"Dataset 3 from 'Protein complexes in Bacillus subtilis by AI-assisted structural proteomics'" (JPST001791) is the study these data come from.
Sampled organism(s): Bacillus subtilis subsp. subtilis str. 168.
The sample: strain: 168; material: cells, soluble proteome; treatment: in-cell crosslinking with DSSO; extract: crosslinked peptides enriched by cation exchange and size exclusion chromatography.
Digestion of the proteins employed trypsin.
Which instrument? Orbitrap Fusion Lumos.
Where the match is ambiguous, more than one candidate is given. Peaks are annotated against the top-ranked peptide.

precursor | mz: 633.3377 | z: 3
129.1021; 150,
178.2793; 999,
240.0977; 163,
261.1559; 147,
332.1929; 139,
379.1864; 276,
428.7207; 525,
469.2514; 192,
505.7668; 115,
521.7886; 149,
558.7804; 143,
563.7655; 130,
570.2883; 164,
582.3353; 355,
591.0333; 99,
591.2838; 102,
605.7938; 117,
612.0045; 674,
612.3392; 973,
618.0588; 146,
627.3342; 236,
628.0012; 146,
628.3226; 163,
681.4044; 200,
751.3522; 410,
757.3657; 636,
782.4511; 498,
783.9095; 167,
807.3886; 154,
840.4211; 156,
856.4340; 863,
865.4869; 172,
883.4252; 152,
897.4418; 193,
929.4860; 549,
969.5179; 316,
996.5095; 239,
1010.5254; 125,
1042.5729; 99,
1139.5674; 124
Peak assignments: 129.1021 y1-H2O | 261.1559 y3 | 332.1929 y4 | 379.1864 b7++ | 428.7207 b8++ | 469.2514 y5 | 521.7886 y10++ | 558.7804 b10++ | 582.3353 y6 | 612.0045 parent-CH4SO+++ | 612.3392 parent-CH4SO+++ isotope | 627.3342 parent-H2O+++ | 628.3226 b6 | 681.4044 y7 | 757.3657 b7 | 782.4511 y8 | 783.9095 b14++ | 856.4340 b8 | 865.4869 y9-CH4SO | 929.4860 y9 | 969.5179 b9 | 1042.5729 y10
What it could be:
* M[Oxidation]GRPAVEVIM[Oxidation]TVLHAGGK	0.99
Molecular formula: C81H140N24O24S2; Error: -0.1 ppm; Backbone bonds with an ion: 10 of 17; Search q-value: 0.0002; From protein: DNA gyrase subunit B (gyrB, P05652); Location: 88-105; Taxon: Bacillus subtilis; Neutral mass: 1896.991 Da